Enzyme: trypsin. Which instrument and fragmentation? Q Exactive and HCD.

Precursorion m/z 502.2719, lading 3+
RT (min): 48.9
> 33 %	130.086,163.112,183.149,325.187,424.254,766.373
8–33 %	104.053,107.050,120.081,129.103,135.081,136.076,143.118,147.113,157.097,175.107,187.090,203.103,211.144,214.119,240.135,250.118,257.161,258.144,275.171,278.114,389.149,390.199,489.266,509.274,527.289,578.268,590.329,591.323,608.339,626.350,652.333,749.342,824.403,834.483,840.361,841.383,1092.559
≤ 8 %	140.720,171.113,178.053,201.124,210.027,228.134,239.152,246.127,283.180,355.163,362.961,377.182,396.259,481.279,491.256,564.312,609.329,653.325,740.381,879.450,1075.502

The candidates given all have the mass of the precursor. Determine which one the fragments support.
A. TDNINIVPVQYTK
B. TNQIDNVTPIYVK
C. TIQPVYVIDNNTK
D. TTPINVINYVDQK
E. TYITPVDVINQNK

D.

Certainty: secure, 99%
Marked peaks: 129.10 [y_1-H2O], 130.09 [y_1-NH3], 136.08 [Y immonium], 147.11 [y_1], 175.11 [a_2], 183.15 [int(PI-CO)], 187.09 [y_3-NH3^2], 203.10 [b_2], 211.14 [int(PI)], 214.12 [int(NV)], 228.13 [int(IN)], 250.12 [int(NY-CO)], 257.16 [y_2-H2O], 258.14 [y_2-NH3], 275.17 [y_2], 278.11 [int(NY)], 325.19 [int(PIN)], 377.18 [int(NYV)], 390.20 [y_3], 424.25 [int(PINV)], 489.27 [y_4], 509.27 [b_5-H2O], 527.29 [b_5], 608.34 [b_6-H2O], 609.33 [b_6-NH3], 626.35 [b_6], 652.33 [y_5], 749.34 [y_6-NH3], 766.37 [y_6], 879.45 [y_7], 1092.56 [y_9]